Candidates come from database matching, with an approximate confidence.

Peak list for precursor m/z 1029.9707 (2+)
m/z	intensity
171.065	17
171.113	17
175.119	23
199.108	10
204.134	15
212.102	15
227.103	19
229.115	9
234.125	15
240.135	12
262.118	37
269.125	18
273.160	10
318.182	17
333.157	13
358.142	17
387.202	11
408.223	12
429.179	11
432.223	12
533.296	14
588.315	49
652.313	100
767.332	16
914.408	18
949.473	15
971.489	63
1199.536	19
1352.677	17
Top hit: VAFNPEMAGEVFDPM(ox)GFGK
How sure: confident
Chemical formula: C93H135N21O28S2; Calculated mass: 2057.9227 Da; Bonds covered: 9 of 18; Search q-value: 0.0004; Measured neutral mass: 2057.927 Da
Peaks accounted for: b2 = 171.113, y2 = 204.134, internal GFG = 262.118, b3 = 318.182, internal AFN = 333.157, internal PEM = 358.142, y4 = 408.223, internal PEMA = 429.179, b4 = 432.223, y6-CH4SO = 588.315, y6 = 652.313, y7 = 767.332, y8 = 914.408, y9-CH4SO = 949.473, y11 = 1199.536

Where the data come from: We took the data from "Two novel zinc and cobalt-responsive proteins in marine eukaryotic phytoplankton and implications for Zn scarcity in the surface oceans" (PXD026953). Conditions of this sample: organism: Thalassiosira pseudonana; strain: CCMP1335; material: whole cells; treatment: cobalt added (no zinc); time: log phase; medium: EDTA-buffered trace metal seawater medium. The enzyme used for digestion was trypsin. MS used: Q Exactive.